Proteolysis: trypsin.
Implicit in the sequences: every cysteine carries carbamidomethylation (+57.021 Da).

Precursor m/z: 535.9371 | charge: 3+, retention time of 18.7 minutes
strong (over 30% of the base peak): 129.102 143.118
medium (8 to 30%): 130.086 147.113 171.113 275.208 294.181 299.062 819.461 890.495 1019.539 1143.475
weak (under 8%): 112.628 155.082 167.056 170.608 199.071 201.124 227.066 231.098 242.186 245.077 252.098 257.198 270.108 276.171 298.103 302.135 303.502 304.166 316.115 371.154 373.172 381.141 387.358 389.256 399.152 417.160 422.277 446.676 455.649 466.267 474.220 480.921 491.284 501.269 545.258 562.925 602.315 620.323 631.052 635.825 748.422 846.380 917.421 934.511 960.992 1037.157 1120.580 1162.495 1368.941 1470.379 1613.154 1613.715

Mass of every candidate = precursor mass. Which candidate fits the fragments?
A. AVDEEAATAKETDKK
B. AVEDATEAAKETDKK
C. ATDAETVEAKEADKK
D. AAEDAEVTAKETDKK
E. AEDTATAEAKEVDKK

Answer B: AVEDATEAAKETDKK. Looking at matched b and y ions, we get 7 for A, 10 for B, 2 for C, 6 for D and 4 for E.

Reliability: 99%
Annotation: 147.11 is y1 | 275.21 is y2 | 491.28 is y4 | 620.32 is y5 | 748.42 is y6 | 819.46 is y7 | 890.50 is y8 | 1019.54 is y9 | 1120.58 is y10 | 171.11 is b2 | 129.10 is y1-H2O | 130.09 is y1-NH3 | 257.20 is y2-H2O | 602.32 is y5-H2O | 501.27 is y9-H2O^2 | 143.12 is a2 | 227.07 is internal-ED-H2O | 231.10 is internal-TE | 245.08 is internal-ED | 298.10 is internal-EDA-H2O | 302.14 is internal-ATE | 316.12 is internal-EDA | 373.17 is internal-ATEA | 417.16 is internal-EDAT | 474.22 is internal-KETD